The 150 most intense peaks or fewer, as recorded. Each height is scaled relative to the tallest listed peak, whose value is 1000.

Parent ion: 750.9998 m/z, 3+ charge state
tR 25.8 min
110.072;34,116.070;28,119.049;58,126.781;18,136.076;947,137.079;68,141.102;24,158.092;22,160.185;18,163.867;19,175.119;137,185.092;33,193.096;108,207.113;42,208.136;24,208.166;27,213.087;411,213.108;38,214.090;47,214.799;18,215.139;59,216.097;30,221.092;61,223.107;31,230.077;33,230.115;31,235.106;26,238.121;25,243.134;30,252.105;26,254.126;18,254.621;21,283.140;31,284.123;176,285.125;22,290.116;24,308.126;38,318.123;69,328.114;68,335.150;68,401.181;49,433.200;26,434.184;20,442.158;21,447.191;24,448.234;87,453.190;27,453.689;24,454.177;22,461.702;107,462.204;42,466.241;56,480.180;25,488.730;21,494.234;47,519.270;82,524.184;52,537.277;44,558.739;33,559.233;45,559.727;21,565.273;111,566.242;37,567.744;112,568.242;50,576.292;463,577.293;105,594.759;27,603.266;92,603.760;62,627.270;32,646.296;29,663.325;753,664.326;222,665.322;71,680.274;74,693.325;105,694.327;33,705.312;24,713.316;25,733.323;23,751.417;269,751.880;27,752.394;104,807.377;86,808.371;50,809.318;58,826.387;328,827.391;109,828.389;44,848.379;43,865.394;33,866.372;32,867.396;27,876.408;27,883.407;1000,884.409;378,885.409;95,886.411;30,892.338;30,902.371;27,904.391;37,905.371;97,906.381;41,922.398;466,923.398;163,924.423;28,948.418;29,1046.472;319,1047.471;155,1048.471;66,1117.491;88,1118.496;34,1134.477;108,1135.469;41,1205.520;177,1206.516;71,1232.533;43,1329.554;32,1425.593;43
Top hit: LENHAQNDPDAYGYSGALC(+57.02)R, 99%
PTMs: carbamidomethylation on C19; Calculated monoisotopic mass: 2249.9760 Da; Matched intensity: 83%; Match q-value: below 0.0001; Precursor neutral mass: 2249.978 Da; Order not fixed by the main ion series: L1-E2, N3-H4
Annotation: 175.119: y1+; 335.150: y2+; 448.234: y3+; 519.270: y4+; 576.292: y5+; 663.325: y6+; 826.387: y7+; 883.407: y8+; 1046.472: y9+; 1232.533: y11+; 243.134: b2+; 494.234: b4+; 565.273: b5+; 283.140: b5++; 693.325: b6+; 807.377: b7+; 922.398: b8+; 461.702: b8++; 1134.477: b10+; 567.744: b10++; 1205.520: b11+; 603.266: b11++; 1425.593: b13+; 902.371: b17++; 158.092: y1-NH3+; 318.123: y2-NH3+; 646.296: y6-NH3+; 808.371: y7-H2O+; 865.394: y8-H2O+; 866.372: y8-NH3+; 433.200: y8-H2O++; 904.391: b8-H2O+; 905.371: b8-NH3+; 453.190: b8-NH3++; 558.739: b10-H2O++; 559.233: b10-NH3++; 215.139: a2+; 466.241: a4+; 537.277: a5+; 185.092: int DP-CO; 193.096: int YG-CO; 207.113: int AY-CO; 213.087: int DP; 216.097: int SGA; 221.092: int YG; 230.077: int ND; 235.106: int AY; 284.123: int PDA; 290.116: int GYS-H2O; 308.126: int GYS; 328.114: int DPD; 442.158: int NDPD; 110.072: H immonium; 136.076: Y immonium; 137.079: Y immonium 13C; 214.090: int DP 13C; 285.125: int PDA 13C; 453.689: b8-NH3++ 13C; 462.204: b8++ 13C; 568.242: b10++ 13C; 577.293: y5+ 13C; 664.326: y6+ 13C; 694.327: b6+ 13C; 827.391: y7+ 13C; 828.389: y7+ 13C2; 884.409: y8+ 13C; 885.409: y8+ 13C2; 886.411: y8+ 13C3; 906.381: b8-NH3+ 13C; 923.398: b8+ 13C; 1047.471: y9+ 13C; 1048.471: y9+ 13C2; 1206.516: b11+ 13C

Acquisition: The protein sample was treated with trypsin for digestion. The instrument in this experiment was Q Exactive; ions were fragmented by HCD.